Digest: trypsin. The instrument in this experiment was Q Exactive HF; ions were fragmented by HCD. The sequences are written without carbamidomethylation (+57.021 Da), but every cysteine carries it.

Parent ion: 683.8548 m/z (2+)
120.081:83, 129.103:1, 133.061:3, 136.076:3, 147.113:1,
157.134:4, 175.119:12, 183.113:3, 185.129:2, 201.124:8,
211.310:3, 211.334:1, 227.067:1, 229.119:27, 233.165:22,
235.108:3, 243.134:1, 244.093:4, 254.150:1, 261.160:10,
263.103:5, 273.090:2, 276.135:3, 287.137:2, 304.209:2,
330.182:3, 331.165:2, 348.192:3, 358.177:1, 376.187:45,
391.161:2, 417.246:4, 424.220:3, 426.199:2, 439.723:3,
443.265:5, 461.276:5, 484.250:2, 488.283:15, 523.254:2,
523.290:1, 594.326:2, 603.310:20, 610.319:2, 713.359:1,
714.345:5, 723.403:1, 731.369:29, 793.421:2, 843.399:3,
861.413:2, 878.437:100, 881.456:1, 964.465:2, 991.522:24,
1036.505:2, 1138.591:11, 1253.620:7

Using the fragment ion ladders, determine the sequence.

The precursor, m/z 683.8548 with charge state 2+, has neutral mass 1365.695 Da.

y series, C-terminal end first, starting from the mass of water plus a proton (19.018):
y1 175.119: +156.101 = R
y3 417.246: +242.127 = possibly E + L/I, or K + N (order not shown)
y4 488.283: +71.037 = A
y5 603.310: +115.027 = D
y6 731.369: +128.059 = Q
y7 878.437: +147.068 = F
y8 991.522: +113.085 = L/I
y9 1138.591: +147.069 = F
y10 1253.620: +115.029 = D
MH+ - last y ion: 113.08 = L/I

Reading from the N-terminal end, the b series starts at a proton (1.007):
b2 229.119: +228.112 = possibly D + L/I, or E + V, or M + P (order not shown)
b3 376.187: +147.068 = F

Putting the steps together: LDFLFQDA[242.127]R. This is not a full sequence. L = Leu or Ile.

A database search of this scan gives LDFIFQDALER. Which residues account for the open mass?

The gap of 242.127 is LE, calculated 242.127.
Total: 1365.693 Da calculated, 1365.695 Da from the precursor.

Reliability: 99%
Ion assignments: 175.12 (y1) | 417.25 (y3) | 488.28 (y4) | 603.31 (y5) | 731.37 (y6) | 878.44 (y7) | 439.72 (y7(2+)) | 991.52 (y8) | 1138.59 (y9) | 1253.62 (y10) | 229.12 (b2) | 376.19 (b3) | 287.14 (y2-NH3) | 713.36 (y6-H2O) | 714.35 (y6-NH3) | 358.18 (b3-H2O) | 861.41 (b7-H2O) | 201.12 (a2) | 348.19 (a3) | 157.13 (int(AL-CO)) | 185.13 (int(AL)) | 233.17 (int(FI-CO)) | 235.11 (int(DF-CO)) | 243.13 (int(LE)) | 244.09 (int(QD)) | 261.16 (int(FI)) | 263.10 (int(DF)) | 276.14 (int(FQ)) | 391.16 (int(FQD)) | 523.25 (int(DFIF)) | 120.08 (Imm-F)